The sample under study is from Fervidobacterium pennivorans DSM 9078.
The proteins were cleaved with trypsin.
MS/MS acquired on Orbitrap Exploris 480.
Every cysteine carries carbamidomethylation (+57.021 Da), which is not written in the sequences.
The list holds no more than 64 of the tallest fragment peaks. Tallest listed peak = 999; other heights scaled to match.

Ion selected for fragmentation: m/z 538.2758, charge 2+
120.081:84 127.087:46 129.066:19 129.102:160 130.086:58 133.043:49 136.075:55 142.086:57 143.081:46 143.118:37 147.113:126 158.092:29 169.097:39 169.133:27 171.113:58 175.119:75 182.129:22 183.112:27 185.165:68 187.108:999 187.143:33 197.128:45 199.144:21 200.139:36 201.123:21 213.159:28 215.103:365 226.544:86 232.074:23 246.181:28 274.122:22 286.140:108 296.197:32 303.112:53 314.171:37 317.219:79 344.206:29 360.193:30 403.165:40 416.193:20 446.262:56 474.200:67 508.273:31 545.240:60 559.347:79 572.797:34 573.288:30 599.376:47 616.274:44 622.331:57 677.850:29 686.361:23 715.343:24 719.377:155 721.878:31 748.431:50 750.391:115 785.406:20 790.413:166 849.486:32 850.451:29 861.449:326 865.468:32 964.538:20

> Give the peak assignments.
147.11 [y1], 246.18 [y2], 317.22 [y3], 446.26 [y4], 559.35 [y5], 719.38 [y6], 360.19 [y6^2+], 790.41 [y7], 861.45 [y8], 215.10 [b2], 286.14 [b3], 129.10 [y1-18], 130.09 [y1-17], 187.11 [a2], 143.08 [int AA], 143.12 [int VA-28], 171.11 [int VA], 232.07 [int AC], 274.12 [int CL], 303.11 [int AAC], 314.17 [int LEA], 403.17 [int CLE], 416.19 [int AACL], 474.20 [int ACLE], 133.04 [immonium C(cam)]

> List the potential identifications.
DVAACLEAVK
Certainty: very high, 99%

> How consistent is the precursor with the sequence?
Referenced to the computed m/z of 538.2762, the error is -0.8 ppm.

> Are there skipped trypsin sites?
There are none.